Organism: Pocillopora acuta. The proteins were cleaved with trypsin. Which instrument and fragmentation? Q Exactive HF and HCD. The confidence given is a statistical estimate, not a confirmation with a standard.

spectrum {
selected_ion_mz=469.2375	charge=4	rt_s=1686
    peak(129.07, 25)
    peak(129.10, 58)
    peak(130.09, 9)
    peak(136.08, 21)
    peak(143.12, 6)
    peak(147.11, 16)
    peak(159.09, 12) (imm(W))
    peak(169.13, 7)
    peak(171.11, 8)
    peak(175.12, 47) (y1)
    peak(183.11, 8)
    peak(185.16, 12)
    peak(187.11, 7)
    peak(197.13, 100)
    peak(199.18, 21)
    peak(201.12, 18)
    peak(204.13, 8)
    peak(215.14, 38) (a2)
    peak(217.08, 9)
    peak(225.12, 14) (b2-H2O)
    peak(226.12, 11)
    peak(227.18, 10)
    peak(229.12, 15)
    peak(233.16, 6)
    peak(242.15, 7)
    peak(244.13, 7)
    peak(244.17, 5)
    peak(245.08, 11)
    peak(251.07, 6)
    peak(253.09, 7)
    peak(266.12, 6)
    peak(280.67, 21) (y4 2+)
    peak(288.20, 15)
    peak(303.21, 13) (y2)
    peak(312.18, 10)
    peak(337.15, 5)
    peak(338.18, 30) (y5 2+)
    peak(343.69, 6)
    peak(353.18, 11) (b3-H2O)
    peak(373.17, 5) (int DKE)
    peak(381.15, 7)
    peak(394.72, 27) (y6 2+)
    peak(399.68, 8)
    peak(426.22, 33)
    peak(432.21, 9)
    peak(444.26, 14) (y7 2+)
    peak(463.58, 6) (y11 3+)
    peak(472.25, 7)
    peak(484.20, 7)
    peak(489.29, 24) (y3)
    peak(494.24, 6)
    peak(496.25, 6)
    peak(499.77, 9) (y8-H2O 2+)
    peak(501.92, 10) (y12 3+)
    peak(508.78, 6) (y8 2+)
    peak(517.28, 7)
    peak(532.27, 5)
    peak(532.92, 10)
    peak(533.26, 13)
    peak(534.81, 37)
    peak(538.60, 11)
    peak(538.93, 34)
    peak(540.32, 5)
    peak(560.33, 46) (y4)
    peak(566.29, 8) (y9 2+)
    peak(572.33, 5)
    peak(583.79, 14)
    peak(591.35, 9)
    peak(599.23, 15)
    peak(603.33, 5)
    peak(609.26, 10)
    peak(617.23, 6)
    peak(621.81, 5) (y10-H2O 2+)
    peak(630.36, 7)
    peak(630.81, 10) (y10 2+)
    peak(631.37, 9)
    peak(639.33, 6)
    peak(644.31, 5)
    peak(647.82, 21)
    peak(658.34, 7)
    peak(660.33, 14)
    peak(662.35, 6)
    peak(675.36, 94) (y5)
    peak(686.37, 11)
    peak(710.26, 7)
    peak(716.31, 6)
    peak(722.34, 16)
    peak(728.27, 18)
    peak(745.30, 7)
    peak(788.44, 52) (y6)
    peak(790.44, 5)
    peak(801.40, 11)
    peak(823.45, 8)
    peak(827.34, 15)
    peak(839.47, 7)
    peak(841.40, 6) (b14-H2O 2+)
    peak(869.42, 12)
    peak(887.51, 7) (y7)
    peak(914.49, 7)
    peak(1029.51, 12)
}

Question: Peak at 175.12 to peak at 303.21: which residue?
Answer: Subtraction gives 128.09, which matches the residue mass of lysine (K) (128.09).

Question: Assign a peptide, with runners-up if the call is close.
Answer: EIQDKEDEVLDAWKR, 0.99

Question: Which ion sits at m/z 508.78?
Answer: The ion observed at m/z 508.78 is y8 2+. It represents the last 8 residues (EVLDAWKR), charge 2+.